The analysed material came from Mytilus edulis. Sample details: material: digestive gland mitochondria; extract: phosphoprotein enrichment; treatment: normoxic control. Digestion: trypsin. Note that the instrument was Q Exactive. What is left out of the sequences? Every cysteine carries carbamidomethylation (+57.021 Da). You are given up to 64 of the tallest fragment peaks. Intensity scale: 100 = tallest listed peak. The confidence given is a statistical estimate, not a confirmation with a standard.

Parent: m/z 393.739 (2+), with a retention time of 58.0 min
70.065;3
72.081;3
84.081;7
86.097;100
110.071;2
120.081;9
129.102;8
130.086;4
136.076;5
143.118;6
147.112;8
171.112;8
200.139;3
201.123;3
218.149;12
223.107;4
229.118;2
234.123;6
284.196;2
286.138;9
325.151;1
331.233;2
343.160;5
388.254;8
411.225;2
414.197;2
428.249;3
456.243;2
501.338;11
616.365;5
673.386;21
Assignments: 147.11: y1 +K | 218.15: y2 +A | 331.23: y3 +L | 388.25: y4 +G | 501.34: y5 +L | 616.37: y6 +D | 673.39: y7 +G | 171.11: b2 +LG | 286.14: b3 +D | 456.24: b5 +LG | 129.10: y1-H2O | 130.09: y1-NH3 | 200.14: y2-H2O | 201.12: y2-NH3 | 143.12: a2 | 428.25: a5 | 229.12: internal DL | 284.20: internal LGL | 343.16: internal GDLG | 84.08: immonium K-NH3 | 86.10: immonium L/I
Sequences that fit:
1. LGDLGLAK: 0.95
2. LGDLGIAK: 0.05
PTMs: none
Chemical formula: C35H63N9O11
Monoisotopic mass: 785.4647 Da
Neutral mass: 785.463 Da